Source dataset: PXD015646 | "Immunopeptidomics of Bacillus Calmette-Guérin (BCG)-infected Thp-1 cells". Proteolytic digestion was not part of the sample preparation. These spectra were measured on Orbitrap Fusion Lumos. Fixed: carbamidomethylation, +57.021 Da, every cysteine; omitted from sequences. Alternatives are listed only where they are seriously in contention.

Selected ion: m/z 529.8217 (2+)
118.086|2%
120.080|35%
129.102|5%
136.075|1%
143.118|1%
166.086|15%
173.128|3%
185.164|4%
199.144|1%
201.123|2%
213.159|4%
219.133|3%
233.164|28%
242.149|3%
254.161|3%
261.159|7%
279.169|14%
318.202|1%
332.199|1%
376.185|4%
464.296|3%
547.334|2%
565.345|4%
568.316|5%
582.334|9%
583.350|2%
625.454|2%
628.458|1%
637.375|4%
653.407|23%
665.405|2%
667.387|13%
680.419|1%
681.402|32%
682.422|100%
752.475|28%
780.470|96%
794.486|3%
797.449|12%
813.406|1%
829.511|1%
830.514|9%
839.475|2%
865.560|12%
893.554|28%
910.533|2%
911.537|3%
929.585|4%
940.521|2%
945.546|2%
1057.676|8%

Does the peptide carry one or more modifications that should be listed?
No, nothing to report.

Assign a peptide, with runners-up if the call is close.
LPRNTVVLF, probability 99%

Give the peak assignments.
F immonium 120.080
y1 166.086
internal TV-CO 173.128
internal VL-CO 185.164
internal VV 199.144
internal TV 201.123
internal VL 213.159
internal PR 254.161
y2-H2O 261.159
y2 279.169
b6-H2O²⁺ 332.199
internal PRNTV 568.316
b5 582.334
a6 653.407
internal PRNTVV 667.387
b6 681.402
a7 752.475
b7 780.470
a8 865.560
b8 893.554
y8 945.546

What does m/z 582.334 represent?
Assignment for m/z 582.334: b5, i.e. the first 5 residues (LPRNT), charge 1+.

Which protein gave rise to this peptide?
Stomatin-like protein 2, mitochondrial (STOML2, Q9UJZ1, Homo sapiens), residues 32 to 40.

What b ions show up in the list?
b5, b6, b7 and b8.